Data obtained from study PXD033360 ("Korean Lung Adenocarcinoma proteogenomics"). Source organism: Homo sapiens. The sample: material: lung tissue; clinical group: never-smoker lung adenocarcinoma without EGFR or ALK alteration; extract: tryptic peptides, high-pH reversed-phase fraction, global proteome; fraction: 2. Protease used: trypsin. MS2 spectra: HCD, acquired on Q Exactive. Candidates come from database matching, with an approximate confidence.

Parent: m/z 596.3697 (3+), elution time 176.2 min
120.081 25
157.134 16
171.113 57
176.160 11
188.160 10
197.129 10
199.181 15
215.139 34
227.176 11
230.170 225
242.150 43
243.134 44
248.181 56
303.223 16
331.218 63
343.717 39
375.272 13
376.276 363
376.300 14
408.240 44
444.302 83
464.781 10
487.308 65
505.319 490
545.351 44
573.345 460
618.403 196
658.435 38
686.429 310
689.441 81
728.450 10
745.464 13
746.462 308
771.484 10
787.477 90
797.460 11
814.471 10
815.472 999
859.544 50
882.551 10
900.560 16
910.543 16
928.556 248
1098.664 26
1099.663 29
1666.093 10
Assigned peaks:
mz,ion
376.276,y1
505.319,y2
618.403,y3
689.441,y4
746.462,y5
859.544,y6
331.218,b1
444.302,b2
573.345,b3
686.429,b4
815.472,b5
928.556,b6
1098.664,b8
487.308,y2-18
728.450,y5-18
797.460,b5-18
910.543,b6-18
303.223,a1
545.351,a3
658.435,a4
787.477,a5
900.560,a6
171.113,int. LG
199.181,int. IL-28
215.139,int. LE-28
227.176,int. IL
242.150,int. LGA
243.134,int. LE
230.170,tag ion
1099.663,b8 isotope
Peptide: [TMT6plex]-TLEIEILGALEK[TMT6plex] [99%]
PTMs: a TMT 6/10/11-plex tag on the N-terminus and a TMT 6/10/11-plex tag on K12; Chemical formula: C76[13C]8H145N15[15N]2O24; Monoisotopic mass: 1786.0857 Da; Share of listed intensity explained: 94%; Bond coverage: 11 of 11; Protein match: EH domain-binding protein 1-like protein 1 (EHBP1L1, Q8N3D4); Taxon: Homo sapiens